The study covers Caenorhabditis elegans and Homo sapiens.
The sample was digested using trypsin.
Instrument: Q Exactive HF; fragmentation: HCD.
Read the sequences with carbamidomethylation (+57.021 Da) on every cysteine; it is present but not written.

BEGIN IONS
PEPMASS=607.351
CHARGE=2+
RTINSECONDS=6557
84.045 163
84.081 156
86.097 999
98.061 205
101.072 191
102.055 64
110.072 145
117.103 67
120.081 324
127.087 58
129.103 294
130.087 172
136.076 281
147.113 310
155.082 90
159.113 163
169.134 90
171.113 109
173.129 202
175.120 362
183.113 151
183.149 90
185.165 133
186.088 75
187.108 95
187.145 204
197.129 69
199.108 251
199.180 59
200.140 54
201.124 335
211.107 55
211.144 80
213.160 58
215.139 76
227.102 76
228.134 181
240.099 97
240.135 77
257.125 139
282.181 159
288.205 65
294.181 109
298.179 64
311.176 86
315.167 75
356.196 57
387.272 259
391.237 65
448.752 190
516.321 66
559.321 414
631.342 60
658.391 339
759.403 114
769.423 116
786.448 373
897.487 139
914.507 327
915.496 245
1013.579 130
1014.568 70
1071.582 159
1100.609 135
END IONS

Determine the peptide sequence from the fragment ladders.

The neutral mass is 1212.687 Da for the 2+ precursor at m/z 607.351.

Start at 19.018 (water plus a proton) and follow the y series from the C-terminus:
y1 175.120: +156.102 = R
y2 288.205: +113.085 = L/I
y3 387.272: +99.067 = V
y5 559.321: +172.049 = tentatively D + G, order unknown
y6 658.391: +99.070 = V
y7 786.448: +128.057 = Q
y8 914.507: +128.059 = Q
y9 1013.579: +99.072 = V
y10 1100.609: +87.030 = S
From the last y ion to the intact peptide (MH+): 113.09 = L/I

From these steps alone: LSVQQV{172.049}VLR. L is written for L/I.

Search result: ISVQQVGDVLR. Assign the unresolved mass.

172.049 = GD (calculated 172.048)
The whole peptide comes to 1212.683 Da, against 1212.687 measured.

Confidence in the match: 99%
Fragment matches: 175.120: y_1+, 288.205: y_2+, 387.272: y_3+, 559.321: y_5+, 658.391: y_6+, 786.448: y_7+, 914.507: y_8+, 1013.579: y_9+, 1100.609: y_10+, 201.124: b_2+, 769.423: y_7-NH3+, 897.487: y_8-NH3+, 448.752: y_8-H2O++, 183.113: b_2-H2O+, 282.181: b_3-H2O+, 173.129: a_2+, 159.113: internal SV-CO, 185.165: internal VL-CO, 187.108: internal SV, 200.140: internal VQ-CO, 213.160: internal VL, 228.134: internal VQ, 257.125: internal QQ, 315.167: internal SVQ, 356.196: internal VQQ, 84.045: immonium Q-NH3, 86.097: immonium L/I, 101.072: immonium Q